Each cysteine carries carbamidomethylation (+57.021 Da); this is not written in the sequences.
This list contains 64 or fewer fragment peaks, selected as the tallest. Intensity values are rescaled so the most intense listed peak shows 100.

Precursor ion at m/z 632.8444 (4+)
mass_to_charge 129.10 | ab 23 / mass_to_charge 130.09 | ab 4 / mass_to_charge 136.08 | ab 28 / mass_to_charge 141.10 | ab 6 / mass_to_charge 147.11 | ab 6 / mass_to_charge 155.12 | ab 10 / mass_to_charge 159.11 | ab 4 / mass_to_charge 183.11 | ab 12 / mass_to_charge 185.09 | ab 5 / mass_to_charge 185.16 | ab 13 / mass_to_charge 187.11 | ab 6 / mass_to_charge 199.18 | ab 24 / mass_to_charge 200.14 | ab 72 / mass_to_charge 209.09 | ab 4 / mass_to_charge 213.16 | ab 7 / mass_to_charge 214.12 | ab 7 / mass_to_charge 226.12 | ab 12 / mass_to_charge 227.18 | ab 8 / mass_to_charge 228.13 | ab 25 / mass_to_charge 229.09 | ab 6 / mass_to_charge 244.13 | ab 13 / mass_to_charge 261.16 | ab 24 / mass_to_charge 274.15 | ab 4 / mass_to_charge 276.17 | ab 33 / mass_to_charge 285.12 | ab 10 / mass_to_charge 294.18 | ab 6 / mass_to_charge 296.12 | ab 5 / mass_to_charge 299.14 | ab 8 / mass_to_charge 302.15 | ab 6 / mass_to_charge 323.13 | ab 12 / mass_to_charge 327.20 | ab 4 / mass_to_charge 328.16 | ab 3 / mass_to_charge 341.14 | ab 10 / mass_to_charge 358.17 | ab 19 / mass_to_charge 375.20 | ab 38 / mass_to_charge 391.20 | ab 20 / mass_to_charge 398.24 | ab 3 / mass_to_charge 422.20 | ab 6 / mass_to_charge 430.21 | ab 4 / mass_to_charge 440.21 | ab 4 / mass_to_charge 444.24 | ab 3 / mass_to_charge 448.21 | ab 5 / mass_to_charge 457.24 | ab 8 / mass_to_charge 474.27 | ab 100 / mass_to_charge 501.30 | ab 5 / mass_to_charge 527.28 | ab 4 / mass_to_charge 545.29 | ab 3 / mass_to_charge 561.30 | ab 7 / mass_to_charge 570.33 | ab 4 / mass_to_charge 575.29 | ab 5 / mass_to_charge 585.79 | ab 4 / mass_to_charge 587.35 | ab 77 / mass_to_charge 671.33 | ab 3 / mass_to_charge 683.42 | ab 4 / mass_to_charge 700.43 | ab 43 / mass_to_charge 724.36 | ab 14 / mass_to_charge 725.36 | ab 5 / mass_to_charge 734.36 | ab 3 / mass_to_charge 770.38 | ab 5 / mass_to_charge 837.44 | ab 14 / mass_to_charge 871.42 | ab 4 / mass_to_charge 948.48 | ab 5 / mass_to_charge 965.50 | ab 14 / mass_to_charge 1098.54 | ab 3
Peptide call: NIYYKSDLTKDVTTSVLIVNNK - 90%
Modified residues: none
Elemental formula: C113H186N28O37
Monoisotopic mass: 2527.3534 Da
Error: -1.9 ppm
Share of listed intensity explained: 70%
Protein match: Glycine N-methyltransferase (GNMT, Q14749)
Protein positions: 194-215
Fragment ions: 147.11: y1 | 261.16: y2 | 375.20: y3 | 474.27: y4 | 587.35: y5 | 294.18: y5^2 | 700.43: y6 | 228.13: b2 | 391.20: b3 | 1098.54: b9 | 671.33: b11^2 | 129.10: y1-18 | 130.09: y1-17 | 244.13: y2-17 | 358.17: y3-17 | 457.24: y4-17 | 570.33: y5-17 | 200.14: a2 | 159.11: SV-28 internal | 185.16: VL-28 internal | 187.11: SV internal | 199.18: LI-28 internal | 213.16: VL internal | 214.12: VN internal | 227.18: LI internal | 229.09: NN internal | 328.16: VNN internal | 444.24: KSDL internal | 136.08: imm. Y

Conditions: The biological material was derived from Homo sapiens. Proteins were proteolysed with trypsin. The fragmentation method was HCD.